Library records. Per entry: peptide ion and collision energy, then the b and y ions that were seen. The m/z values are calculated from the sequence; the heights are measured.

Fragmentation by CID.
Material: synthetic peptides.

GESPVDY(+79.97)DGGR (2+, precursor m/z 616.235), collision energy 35
```text
187.07/1 b2
274.10/3 b3
289.16/3 y3
404.19/4 y4
431.16/2 y7++
470.22/6 b5
479.69/100 y8++
523.20/68 y9++
585.25/9 b6
587.72/2 y10++
647.22/8 y5
762.25/14 y6
828.28/2 b7
861.31/4 y7
943.31/2 b8
958.37/18 y8
1045.40/3 y9
```

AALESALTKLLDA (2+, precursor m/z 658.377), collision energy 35
```text
205.08/10 y2
318.17/6 y3
385.21/3 b4
431.25/7 y4
443.26/11 b9++
466.28/1 y9++
472.24/3 b5
499.80/29 b10++
543.28/15 b6
556.34/26 b11++
559.34/17 y5
587.34/11 y11++
613.85/100 b12++
622.86/9 y12++
757.41/14 b8
773.48/13 y7
844.51/5 y8
885.50/20 b9
931.55/6 y9
998.59/51 b10
1060.59/3 y10
1111.67/62 b11
```

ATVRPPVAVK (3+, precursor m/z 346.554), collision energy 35
```text
173.09/9 b2
317.22/3 y3
383.75/6 y7++
433.28/100 y8++
446.27/1 b9++
483.81/10 y9++
```

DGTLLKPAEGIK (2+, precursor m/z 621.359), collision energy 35
```text
260.20/4 y2
274.10/9 b3
314.69/1 b6++
317.22/10 y3
371.73/2 y7++
387.19/7 b4
428.27/2 y8++
446.26/2 y4
484.81/18 y9++
491.76/1 b10++
500.27/10 b5
517.30/2 y5
535.33/9 y10++
563.85/100 y11++
614.35/44 y6
725.42/2 b7
742.45/40 y7
796.46/1 b8
855.53/30 y8
925.50/8 b9
968.61/6 y9
982.52/9 b10
1095.60/10 b11
```

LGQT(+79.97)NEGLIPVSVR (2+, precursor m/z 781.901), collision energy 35
```text
361.22/7 y3
557.34/100 y5
594.23/2 b5
670.42/17 y6
696.85/3 y12++
723.27/8 b6
725.36/3 y13++
840.53/12 y8
893.38/3 b8
969.57/4 y9
1006.46/17 b9
1083.62/3 y10
1202.58/4 b11
```

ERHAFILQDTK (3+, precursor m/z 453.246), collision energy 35
```text
147.11/2 y1
248.16/8 y2
321.16/4 b5++
359.21/1 y6++
363.19/3 y3
377.70/5 b6++
423.21/2 b3
432.74/2 y7++
434.25/100 b7++
491.25/3 y4
494.25/2 b4
498.27/1 b8++
536.79/1 y9++
555.79/22 b9++
604.33/7 y5
606.31/13 b10++
641.32/3 b5
717.41/4 y6
754.40/2 b6
```

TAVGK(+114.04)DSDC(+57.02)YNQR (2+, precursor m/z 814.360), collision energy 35
```text
272.16/2 b3
303.18/6 y2
417.22/18 y3
571.32/14 b5
580.28/15 y4
650.27/13 y9++
678.78/58 y10++
686.35/22 b6
728.32/100 y11++
740.31/47 y5
763.84/7 y12++
773.38/16 b7
855.34/15 y6
888.41/24 b8
942.37/49 y7
1048.44/7 b9
1057.40/56 y8
1211.50/7 b10
1299.54/3 y9
1325.54/4 b11
1356.56/15 y10
1453.60/5 b12
```

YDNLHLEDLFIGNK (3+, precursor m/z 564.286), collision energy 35
```text
216.13/2 y4++
261.16/5 y2
279.10/7 b2
289.67/5 y5++
318.18/18 y3
322.15/2 b5++
346.21/4 y6++
378.69/4 b6++
393.14/2 b3
403.72/2 y7++
431.26/34 y4
443.21/6 b7++
500.72/9 b8++
506.22/2 b4
524.79/6 y9++
557.26/5 b9++
578.33/31 y5
593.32/11 y10++
630.80/12 b10++
643.28/8 b5
649.86/6 y11++
687.34/5 b11++
691.41/9 y6
706.88/43 y12++
715.85/3 b12++
756.37/7 b6
764.39/100 y13++
772.87/1 b13++
806.44/11 y7
885.41/4 b7
935.48/5 y8
1000.44/6 b8
1048.57/2 y9
1113.52/6 b9
1260.59/3 b10
```

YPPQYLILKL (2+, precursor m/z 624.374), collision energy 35
```text
260.20/8 y2
261.12/17 b2
373.28/7 y3
445.79/2 y7++
486.36/14 y4
494.32/50 y8++
542.84/88 y9++
558.83/34 b9++
599.45/6 y5
649.30/3 b5
762.51/14 y6
875.47/16 b7
890.57/3 y7
987.62/100 y8
988.55/74 b8
1084.68/2 y9
1116.65/4 b9
```